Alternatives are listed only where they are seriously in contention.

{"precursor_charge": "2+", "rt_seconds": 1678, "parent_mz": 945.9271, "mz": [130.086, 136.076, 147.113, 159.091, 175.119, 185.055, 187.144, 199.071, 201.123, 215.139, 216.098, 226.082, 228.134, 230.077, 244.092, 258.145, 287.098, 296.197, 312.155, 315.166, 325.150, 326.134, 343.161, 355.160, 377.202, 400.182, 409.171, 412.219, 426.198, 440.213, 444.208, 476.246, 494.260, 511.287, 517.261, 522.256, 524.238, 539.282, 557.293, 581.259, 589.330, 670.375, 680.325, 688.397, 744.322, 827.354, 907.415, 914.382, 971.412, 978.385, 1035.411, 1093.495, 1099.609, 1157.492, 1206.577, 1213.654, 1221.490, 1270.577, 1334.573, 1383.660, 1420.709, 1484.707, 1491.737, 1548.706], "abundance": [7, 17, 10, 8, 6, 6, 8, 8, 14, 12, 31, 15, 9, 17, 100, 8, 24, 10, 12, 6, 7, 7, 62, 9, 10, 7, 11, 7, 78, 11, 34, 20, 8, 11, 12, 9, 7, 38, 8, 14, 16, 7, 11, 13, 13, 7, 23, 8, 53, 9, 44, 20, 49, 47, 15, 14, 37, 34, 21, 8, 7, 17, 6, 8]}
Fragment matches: 147.113 (y(1)); 377.202 (y(3)); 524.238 (y(4)); 581.259 (y(5)); 744.322 (y(6)); 978.385 (y(8)); 1035.411 (y(9)); 1221.490 (y(10)); 1334.573 (y(11)); 1548.706 (y(13)); 244.092 (b(2)); 343.161 (b(3)); 444.208 (b(4)); 557.293 (b(5)); 670.375 (b(6)); 130.086 (y(1)-NH3); 258.145 (y(2)-H2O); 517.261 (y(5)-CH4SO); 680.325 (y(6)-CH4SO); 827.354 (y(7)-CH4SO); 971.412 (y(9)-CH4SO); 1157.492 (y(10)-CH4SO); 1270.577 (y(11)-CH4SO); 1383.660 (y(12)-CH4SO); 1484.707 (y(13)-CH4SO); 226.082 (b(2)-H2O); 325.150 (b(3)-H2O); 326.134 (b(3)-NH3); 426.198 (b(4)-H2O); 539.282 (b(5)-H2O); 216.098 (a(2)); 315.166 (a(3)); 187.144 (internal-TI-CO); 201.123 (internal-VT); 215.139 (internal-TI); 136.076 (Y immonium); 159.091 (W immonium)
Possible identities: {"NEVTILWGSM[+15.9949]YGM[+15.9949]TEK": "fairly confident, 90%"}
Modifications: oxidation on M10 and oxidation on M13; Chemical formula: C82H127N19O28S2; Monoisotopic mass: 1889.8539 Da; Precursor mass error: -7.6 ppm; Intensity explained: 70%; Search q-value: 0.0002; Measured neutral mass: 1889.840 Da; Residues whose order the peaks leave open: N1-E2, S9-M10, T14-E15
Probably mixed in: DNGLDYNPSNIVISNGAK (2+), giving 230.077 (b(2)); 287.098 (b(3)); 400.182 (b(4)); 476.246 (y(5)); 589.330 (y(6)); 688.397 (y(7)); 1099.609 (y(11)); 1213.654 (y(12)); 1491.737 (y(14))

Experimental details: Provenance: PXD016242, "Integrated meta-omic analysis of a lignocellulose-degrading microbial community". Sample conditions: organism: SEM1b microbial consortium (Ruminiclostridium thermocellum, Coprothermobacter proteolyticus, Methanothermobacter thermautotrophicus and others); material: cells from culture; medium: spruce cellulose medium; time: 18 h. Digestion was done with trypsin. MS/MS on Q Exactive, fragmentation by HCD.